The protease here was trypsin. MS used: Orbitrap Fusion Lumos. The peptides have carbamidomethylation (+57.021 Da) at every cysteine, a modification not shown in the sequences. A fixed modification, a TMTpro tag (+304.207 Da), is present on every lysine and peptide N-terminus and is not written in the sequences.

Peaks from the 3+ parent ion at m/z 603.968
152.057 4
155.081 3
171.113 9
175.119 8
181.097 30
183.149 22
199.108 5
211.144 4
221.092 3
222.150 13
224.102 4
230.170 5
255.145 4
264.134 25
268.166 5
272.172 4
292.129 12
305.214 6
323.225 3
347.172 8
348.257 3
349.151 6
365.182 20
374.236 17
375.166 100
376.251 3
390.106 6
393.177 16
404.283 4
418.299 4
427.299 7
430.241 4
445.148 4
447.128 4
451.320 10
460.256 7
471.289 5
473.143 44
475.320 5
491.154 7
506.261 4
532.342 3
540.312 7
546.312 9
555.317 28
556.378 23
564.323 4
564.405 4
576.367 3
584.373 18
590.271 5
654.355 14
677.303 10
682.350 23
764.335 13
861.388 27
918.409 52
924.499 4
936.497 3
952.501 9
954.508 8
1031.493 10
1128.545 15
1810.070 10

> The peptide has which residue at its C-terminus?
R, arginine.

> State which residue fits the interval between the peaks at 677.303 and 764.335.
Between the peaks lies a gap of 87.032, matching serine (S), for which the residue mass is 87.032.

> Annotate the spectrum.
[(175.119, "y1"), (272.172, "y2"), (430.241, "y4"), (590.271, "y5"), (677.303, "y6"), (764.335, "y7"), (861.388, "y8"), (918.409, "y9"), (1031.493, "y10"), (1128.545, "y11"), (682.350, "b3"), (255.145, "y2-NH3"), (471.289, "b2-H3PO4"), (584.373, "b3-H3PO4"), (654.355, "a3"), (268.166, "int PIG"), (305.214, "intact tag")]

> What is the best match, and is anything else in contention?
S[Phospho]PLPIGPSSCASPR (prob. 0.99)

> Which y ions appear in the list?
y1, y2, y4, y5, y6, y7, y8, y9, y10 and y11.

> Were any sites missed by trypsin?
No.